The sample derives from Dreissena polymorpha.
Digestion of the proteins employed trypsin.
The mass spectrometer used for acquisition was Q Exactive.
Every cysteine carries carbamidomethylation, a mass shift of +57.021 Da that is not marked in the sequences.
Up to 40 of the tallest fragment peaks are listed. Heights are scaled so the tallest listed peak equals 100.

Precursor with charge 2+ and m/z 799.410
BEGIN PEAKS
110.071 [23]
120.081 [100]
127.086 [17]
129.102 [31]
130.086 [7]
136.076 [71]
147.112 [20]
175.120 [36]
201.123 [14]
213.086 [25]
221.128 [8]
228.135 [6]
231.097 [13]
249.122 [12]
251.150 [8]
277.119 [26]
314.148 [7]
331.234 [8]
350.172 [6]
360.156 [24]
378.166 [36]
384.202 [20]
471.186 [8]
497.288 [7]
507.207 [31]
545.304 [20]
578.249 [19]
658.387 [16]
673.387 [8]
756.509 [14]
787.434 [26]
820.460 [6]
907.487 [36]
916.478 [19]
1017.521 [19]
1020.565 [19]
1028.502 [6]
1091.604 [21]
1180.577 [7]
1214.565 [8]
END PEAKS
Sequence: [Acetyl]-STFEALSFDNLALK, 99%
Elemental formula: C73H112N16O24 | Theoretical neutral mass: 1596.8035 Da | Bonds covered: 9 of 13 | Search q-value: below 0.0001 | Source protein: Selenoprotein O (DPMN_127865, A0A9D4GYD4) | Measured neutral mass: 1596.805 Da
Ions assigned:
120.08,immonium F
129.10,y1-H2O
130.09,y1-NH3
147.11,y1
201.12,internal LS
213.09,b2-H2O
221.13,internal TF-CO
228.14,internal NL
231.10,b2
249.12,internal TF
277.12,internal FE
331.23,y3
350.17,a3
360.16,b3-H2O
378.17,b3
507.21,b4
578.25,b5
673.39,y6
820.46,y7
907.49,y8
1020.57,y9
1091.60,y10